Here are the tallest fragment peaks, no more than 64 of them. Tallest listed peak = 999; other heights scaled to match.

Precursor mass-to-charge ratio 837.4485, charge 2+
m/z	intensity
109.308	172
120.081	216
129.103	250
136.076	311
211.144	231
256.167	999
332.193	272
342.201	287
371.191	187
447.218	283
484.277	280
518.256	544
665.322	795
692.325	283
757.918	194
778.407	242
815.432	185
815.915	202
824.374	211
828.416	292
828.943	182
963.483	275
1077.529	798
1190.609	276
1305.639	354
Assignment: AALLDINGQIFADQGK 0.99
Modifications: none; Monoisotopic mass: 1672.8784 Da; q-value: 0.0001; Observed mass: 1672.882 Da; Order taken from the database: A1-L3, G8-Q9, Q14-K16
Fragment ions:
F immonium: 120.081
y1-H2O: 129.103
b3: 256.167
y3: 332.193
int. LLD: 342.201
y4: 447.218
b5: 484.277
y5: 518.256
y6: 665.322
y7: 778.407
y9: 963.483
y10: 1077.529
y11: 1190.609
y12: 1305.639

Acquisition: The peptides result from digestion with trypsin. Acquisition was done on Q Exactive.